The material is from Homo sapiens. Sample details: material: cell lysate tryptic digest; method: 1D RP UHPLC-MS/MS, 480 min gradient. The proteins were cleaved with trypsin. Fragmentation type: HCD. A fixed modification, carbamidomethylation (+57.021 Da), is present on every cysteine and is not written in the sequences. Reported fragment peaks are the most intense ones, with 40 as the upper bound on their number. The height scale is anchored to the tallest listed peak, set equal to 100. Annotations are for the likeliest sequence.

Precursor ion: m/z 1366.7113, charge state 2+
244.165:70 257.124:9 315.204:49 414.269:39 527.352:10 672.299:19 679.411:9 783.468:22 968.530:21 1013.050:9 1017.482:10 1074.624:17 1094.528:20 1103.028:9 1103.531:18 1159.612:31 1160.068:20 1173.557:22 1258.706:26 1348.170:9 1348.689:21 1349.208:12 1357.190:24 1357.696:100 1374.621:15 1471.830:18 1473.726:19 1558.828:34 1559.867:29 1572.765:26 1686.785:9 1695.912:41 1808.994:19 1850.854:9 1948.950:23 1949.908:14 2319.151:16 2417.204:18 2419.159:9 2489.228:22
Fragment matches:
y2+	244.17
y3+	315.20
y4+	414.27
y5+	527.35
y7+	783.47
y11+	1258.71
y13+	1471.83
y14+	1558.83
y15+	1695.91
y16+	1808.99
b11+	1173.56
b13+	1374.62
b15+	1572.77
b16+	1686.79
b18+	1948.95
b20++	1103.03
b22+	2417.20
b20-NH3++	1094.53
precursor-H2O++	1357.19
precursor-NH3++	1357.70
internal QQ	257.12
b20++ isotope	1103.53
Candidate: ETFASTASQLHSNVVNYVQQIVAPK at M+1
How sure: high, 90%
Mods: none
Calculated monoisotopic mass: 2730.3977 Da
Explained intensity: 68%
Backbone bonds with an ion: 13 of 24
Source protein: Aminopeptidase B (RNPEP, Q9H4A4)
Organism: Homo sapiens
Residues the ladder does not order: E1-Q9, Y17-V18, P24-K25